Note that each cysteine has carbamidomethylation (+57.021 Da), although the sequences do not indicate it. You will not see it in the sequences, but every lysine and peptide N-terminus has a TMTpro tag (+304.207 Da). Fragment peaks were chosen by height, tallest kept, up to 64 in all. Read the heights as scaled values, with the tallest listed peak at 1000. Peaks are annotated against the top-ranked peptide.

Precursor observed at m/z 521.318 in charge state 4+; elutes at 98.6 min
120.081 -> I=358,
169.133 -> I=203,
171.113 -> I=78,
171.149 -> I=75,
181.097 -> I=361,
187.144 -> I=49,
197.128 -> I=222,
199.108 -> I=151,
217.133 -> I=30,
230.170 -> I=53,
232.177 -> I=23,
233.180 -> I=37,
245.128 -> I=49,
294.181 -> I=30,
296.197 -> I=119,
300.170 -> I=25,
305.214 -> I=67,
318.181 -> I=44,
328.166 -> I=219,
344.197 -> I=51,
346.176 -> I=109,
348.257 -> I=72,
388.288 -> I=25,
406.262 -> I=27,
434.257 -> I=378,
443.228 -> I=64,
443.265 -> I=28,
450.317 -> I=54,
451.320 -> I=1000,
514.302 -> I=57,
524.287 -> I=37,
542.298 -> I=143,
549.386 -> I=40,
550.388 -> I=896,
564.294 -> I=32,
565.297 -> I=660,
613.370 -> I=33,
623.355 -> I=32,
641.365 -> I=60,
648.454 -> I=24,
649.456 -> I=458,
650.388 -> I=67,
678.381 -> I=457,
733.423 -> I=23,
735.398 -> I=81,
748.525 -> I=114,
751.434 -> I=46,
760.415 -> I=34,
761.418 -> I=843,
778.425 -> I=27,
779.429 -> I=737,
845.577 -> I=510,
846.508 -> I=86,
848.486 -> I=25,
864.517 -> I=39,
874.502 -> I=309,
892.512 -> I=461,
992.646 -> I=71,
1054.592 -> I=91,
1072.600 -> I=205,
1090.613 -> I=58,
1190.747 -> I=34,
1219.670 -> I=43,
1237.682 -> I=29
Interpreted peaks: y_1 +K at 451.320; y_2 +V at 550.388; y_3 +V at 649.456; y_4 +V at 748.525; y_5 +P at 845.577; y_6 +F at 992.646; y_8 +PT at 1190.747; b_1 +E at 434.257; b_2 +M at 565.297; b_3 +L at 678.381; b_4 +T at 779.429; b_5 +L at 892.512; b_7 +PT at 1090.613; b_8 +F at 1237.682; b_4-H2O at 761.418; b_5-H2O at 874.502; b_7-H2O at 1072.600; b_8-H2O at 1219.670; a_1 at 406.262; a_3 at 650.388; a_4 at 751.434; a_5 at 864.517; int(PV-CO) at 169.133; int(PT-CO) at 171.113; int(PT-H2O) at 181.097; int(PV) at 197.128; int(PT) at 199.108; int(FP-CO) at 217.133; int(FP) at 245.128; int(PVV) at 296.197; int(PTF-H2O) at 328.166; int(FPV) at 344.197; int(PTF) at 346.176; int(PTFP) at 443.228; int(FPVV) at 443.265; int(PTFPV) at 542.298; int(PTFPVV) at 641.365; immonium F at 120.081; tag ion at 305.214
Candidates, best first:
1. EMLTLPTFPVVVK	near certain, 99%
Modifications: only the fixed ones
Theoretical neutral mass: 2081.2456 Da
Protein: Synapsin-2 (Syn2, Q63537)
Precursor neutral mass: 2081.243 Da
Order not fixed by the main ion series: P6-T7

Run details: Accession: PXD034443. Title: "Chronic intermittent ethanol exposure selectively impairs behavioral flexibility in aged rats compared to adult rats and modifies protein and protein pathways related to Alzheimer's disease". The sample is from Rattus norvegicus. Sample details: material: hippocampus; time: aged (70 weeks old at start); tmt mix: ethanol gavage and water gavage rats; fraction: 21. Protease used: trypsin. For these measurements the instrument was Q Exactive HF.